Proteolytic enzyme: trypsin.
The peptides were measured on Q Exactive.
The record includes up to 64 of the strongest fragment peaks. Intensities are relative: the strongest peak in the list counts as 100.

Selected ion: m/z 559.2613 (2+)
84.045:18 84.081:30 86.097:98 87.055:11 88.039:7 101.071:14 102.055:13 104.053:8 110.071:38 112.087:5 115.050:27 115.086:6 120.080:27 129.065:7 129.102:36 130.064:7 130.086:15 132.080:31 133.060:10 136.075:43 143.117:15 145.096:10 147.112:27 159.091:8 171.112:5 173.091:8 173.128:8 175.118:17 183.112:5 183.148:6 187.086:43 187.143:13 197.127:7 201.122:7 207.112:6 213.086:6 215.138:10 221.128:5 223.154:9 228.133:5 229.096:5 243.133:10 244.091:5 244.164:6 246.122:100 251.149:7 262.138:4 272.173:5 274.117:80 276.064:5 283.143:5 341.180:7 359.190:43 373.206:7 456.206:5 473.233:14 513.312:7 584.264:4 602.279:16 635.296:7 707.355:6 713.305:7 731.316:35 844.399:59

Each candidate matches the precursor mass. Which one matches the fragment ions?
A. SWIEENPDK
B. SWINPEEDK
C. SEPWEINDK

It's A: SWIEENPDK. Matched b and y ion counts: 8 for A, 5 for B and 2 for C.

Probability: 0.99
Fragment assignments: 246.122 [a2]; 86.097 [immonium L/I]; 274.117 [b2]; 844.399 [y7]; 359.190 [y3]; 129.102 [y1-H2O]; 731.316 [y6]; 84.081 [immonium K-NH3]; 147.112 [y1]; 84.045 [immonium E-H2O]; 602.279 [y5]; 130.086 [y1-NH3]; 473.233 [y4]; 102.055 [immonium E]; 87.055 [immonium N]; 243.133 [IE internal]; 215.138 [IE-CO internal]; 159.091 [immonium W]; 88.039 [immonium D]; 713.305 [y6-H2O]; 341.180 [y3-H2O]; 213.086 [PD internal]; 244.091 [EN internal]; 456.206 [y4-NH3]; 584.264 [y5-H2O]; 262.138 [y2]